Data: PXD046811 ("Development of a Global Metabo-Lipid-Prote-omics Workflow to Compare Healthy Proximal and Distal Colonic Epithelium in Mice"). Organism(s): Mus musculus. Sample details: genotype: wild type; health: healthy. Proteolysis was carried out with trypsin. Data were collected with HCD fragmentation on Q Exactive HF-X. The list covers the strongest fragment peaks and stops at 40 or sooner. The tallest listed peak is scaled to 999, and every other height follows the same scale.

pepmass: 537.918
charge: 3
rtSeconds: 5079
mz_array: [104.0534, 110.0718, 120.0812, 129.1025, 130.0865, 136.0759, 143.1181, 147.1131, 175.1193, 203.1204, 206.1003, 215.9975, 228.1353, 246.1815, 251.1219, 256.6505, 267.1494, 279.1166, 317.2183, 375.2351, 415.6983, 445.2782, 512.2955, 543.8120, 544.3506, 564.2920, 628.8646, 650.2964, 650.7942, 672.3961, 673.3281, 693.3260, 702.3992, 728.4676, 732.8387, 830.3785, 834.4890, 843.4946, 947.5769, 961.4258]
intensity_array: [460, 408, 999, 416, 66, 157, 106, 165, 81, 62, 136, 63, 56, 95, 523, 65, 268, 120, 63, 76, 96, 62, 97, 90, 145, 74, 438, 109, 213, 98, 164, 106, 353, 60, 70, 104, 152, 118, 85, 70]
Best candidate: FFQEVMHEFQNR (near certain, 99%)
Share of listed intensity explained: 43%; Backbone bonds with an ion: 6 of 11; Protein match: GTPase IMAP family member 4 (Gimap4, Q99JY3); Position in protein: 174-185; Neutral mass: 1610.732 Da
Ions assigned:
* 104.0534 = Imm-M
* 110.0718 = Imm-H
* 120.0812 = Imm-F
* 175.1193 = y1
* 267.1494 = a2
* 415.6983 = y6^2
* 564.2920 = y4
* 650.2964 = y10-H2O^2
* 650.7942 = y10-NH3^2
* 693.3260 = y5
* 732.8387 = y11^2
* 830.3785 = y6
* 961.4258 = y7